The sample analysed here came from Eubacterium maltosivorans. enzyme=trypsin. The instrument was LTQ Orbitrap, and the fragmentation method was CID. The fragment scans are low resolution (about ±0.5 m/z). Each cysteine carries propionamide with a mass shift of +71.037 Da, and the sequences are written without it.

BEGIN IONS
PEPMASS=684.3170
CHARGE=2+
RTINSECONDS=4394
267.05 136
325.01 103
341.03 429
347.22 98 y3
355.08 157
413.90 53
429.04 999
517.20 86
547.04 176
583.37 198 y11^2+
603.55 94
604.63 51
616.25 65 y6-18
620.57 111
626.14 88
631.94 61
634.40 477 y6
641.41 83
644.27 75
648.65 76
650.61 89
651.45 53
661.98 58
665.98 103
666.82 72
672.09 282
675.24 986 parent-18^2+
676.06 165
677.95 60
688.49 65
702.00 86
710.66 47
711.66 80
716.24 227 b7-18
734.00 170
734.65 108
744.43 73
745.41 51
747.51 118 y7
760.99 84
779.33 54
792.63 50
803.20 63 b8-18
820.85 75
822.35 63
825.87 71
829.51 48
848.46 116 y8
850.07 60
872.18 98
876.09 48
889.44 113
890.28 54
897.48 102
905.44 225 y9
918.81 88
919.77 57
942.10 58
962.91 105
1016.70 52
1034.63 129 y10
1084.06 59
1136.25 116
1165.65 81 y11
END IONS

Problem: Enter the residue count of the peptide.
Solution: A total of 13 residues.

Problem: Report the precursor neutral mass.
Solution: Result 1366.619 Da; calc: (m/z − 1.00728) × 2.

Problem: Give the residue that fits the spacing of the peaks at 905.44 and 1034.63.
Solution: With a residue mass of 129.04, glutamate (E) matches the gap of 129.19.

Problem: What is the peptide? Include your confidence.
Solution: AMMEGTLSSLDGR
Confidence: 0.99